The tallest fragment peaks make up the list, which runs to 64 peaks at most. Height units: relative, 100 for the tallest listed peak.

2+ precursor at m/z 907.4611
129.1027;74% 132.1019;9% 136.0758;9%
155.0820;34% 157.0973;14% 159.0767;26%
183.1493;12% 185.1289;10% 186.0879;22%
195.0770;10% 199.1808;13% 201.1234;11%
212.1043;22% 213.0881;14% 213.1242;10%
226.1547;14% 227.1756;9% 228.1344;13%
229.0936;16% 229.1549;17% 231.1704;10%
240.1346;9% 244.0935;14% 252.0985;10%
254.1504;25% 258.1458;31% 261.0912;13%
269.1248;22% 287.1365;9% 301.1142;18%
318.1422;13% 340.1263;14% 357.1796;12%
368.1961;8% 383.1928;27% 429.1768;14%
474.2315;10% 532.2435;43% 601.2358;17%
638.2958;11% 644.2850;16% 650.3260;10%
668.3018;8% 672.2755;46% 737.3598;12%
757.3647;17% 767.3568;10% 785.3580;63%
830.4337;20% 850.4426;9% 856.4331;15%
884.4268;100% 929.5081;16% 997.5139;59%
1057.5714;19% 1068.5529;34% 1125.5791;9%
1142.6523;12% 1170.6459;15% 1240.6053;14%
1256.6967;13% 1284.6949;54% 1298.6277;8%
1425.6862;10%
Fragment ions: y1 at 132.10, y2 at 231.17, y12 at 1142.65, b6 at 601.24, b7 at 672.28, b8 at 785.36, b9 at 884.43, b10 at 997.51, b11 at 1068.55, b12 at 1125.58, b13 at 1240.61, b15 at 1425.69, b8-H2O at 767.36, a7 at 644.29, a8 at 757.36, a9 at 856.43, internal TGV-H2O at 240.13, internal AGD at 244.09, internal TGV at 258.15, internal GQT-H2O at 269.12, internal GQT at 287.14, internal DGQ at 301.11, internal IAGD at 357.18
Sequences that fit:
1. FSGGDHALVIAGDGQTGVL (confidence 0.99)
Formula: C79H124N22O27; Calculated monoisotopic mass: 1812.9006 Da; Matched intensity: 44%; Bond coverage: 11 of 18; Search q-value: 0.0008; Source protein: Large ribosomal subunit protein uL4 (rplD, A0A0K2G9L7); Position in protein: 146-164; Order taken from the database: F1-H6, G14-Q15, T16-G17

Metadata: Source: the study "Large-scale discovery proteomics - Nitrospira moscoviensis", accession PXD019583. The sample under study is from Nitrospira moscoviensis. Recorded for this sample: strain: M-1; genome: NZ_CP011801.1; material: cells; medium: NOB mineral salts medium with nitrite; setting: membrane bioreactor, steady state; extract: membrane protein fraction (DDM solubilised). Proteolytic enzyme: chymotrypsin. Instrument of acquisition: Q Exactive.